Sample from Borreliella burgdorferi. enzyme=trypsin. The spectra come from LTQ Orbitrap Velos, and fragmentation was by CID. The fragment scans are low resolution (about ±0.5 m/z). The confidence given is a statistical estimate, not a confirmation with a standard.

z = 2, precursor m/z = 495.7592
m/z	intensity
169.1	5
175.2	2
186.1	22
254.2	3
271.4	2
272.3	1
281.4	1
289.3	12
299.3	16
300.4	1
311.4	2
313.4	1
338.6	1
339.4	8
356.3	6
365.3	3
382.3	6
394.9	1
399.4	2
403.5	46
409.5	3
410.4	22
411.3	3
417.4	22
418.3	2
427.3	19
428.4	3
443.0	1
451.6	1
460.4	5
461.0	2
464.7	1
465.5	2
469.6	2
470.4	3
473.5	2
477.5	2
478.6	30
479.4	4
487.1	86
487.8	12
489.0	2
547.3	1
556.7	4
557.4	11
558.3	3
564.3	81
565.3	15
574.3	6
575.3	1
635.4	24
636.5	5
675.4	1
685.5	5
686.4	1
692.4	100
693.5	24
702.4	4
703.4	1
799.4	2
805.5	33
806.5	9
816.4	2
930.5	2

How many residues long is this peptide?
Residues: 9.

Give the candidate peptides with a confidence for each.
ANLGAFQNR
Match probability: 0.99

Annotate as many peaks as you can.
692.4	y6
487.1	parent-H2O^2
564.3	y4
403.5	y7^2
805.5	y7
635.4	y5
693.5	y6 M+1
186.1	b2
410.4	b5-NH3
417.4	y3
427.3	b5
299.3	b3
565.3	y4 M+1
289.3	y2
557.4	b6-NH3
806.5	y7 M+1
574.3	b6
356.3	b4
685.5	b7-NH3
636.5	y5 M+1
460.4	y8^2
169.1	b2-NH3
702.4	b7
411.3	b5-NH3 M+1
558.3	b6-NH3 M+1
428.4	b5 M+1
418.3	y3 M+1
816.4	b8
175.2	y1
575.3	b6 M+1
686.4	b7-NH3 M+1
703.4	b7 M+1

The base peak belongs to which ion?
m/z 692.4 is due to y6, that is, the last 6 residues (GAFQNR), charge 1+.